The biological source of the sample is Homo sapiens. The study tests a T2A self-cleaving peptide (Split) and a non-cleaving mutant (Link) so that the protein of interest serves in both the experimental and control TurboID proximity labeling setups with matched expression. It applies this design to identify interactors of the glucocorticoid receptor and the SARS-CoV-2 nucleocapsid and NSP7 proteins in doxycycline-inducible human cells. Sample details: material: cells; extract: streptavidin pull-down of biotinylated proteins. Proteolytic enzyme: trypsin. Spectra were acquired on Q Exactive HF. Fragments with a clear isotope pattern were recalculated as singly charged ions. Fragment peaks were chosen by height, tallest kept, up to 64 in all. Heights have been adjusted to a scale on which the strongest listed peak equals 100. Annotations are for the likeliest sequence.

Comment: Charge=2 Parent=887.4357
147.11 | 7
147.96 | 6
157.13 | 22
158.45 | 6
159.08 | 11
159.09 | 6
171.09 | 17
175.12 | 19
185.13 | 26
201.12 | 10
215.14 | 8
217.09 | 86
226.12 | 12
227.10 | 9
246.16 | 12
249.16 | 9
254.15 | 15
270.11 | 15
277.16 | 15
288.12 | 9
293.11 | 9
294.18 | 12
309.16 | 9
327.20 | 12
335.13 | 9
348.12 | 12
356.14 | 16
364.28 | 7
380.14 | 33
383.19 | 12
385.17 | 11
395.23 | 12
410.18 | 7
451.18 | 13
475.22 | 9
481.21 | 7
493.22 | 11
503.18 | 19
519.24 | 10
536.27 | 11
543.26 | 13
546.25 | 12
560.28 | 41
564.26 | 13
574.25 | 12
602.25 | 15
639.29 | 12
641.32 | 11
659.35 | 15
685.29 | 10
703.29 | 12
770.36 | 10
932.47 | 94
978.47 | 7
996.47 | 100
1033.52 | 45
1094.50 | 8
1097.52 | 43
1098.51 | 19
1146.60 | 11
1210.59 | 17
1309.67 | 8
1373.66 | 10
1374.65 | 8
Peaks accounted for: 147.11 y1; 294.18 y2; 395.23 y3; 641.32 y5; 770.36 y6; 996.47 y8; 1097.52 y9; 1210.59 y10; 1373.66 y11; 185.13 b2; 564.26 b5; 277.16 y2-17; 932.47 y8-64; 978.47 y8-18; 1033.52 y9-64; 1146.60 y10-64; 1309.67 y11-64; 254.15 b3-18; 383.19 b4-18; 546.25 b5-18; 659.35 b6-18; 157.13 a2; 536.27 a5; 356.14 internal-PEE; 380.14 internal-SEY; 451.18 internal-ASEY; 503.18 internal-PEEM[Oxidation]; 602.25 internal-PEEM[Oxidation]V; 703.29 internal-PEEM[Oxidation]VT
Candidate: LASEYLTPEEM[Oxidation]VTFK (prob. 0.99)
Modifications: oxidation on M11
Formula: C80H124N16O27S
Calculated mass: 1772.8543 Da
Precursor error: +1.5 ppm
Backbone bonds with an ion: 10 of 14
Protein: U4/U6.U5 tri-snRNP-associated protein 1 (SART1, O43290)
Position in protein: 386-400
Stretches of unproven order: L1-A2, S3-E4, P8-E9, M11-V12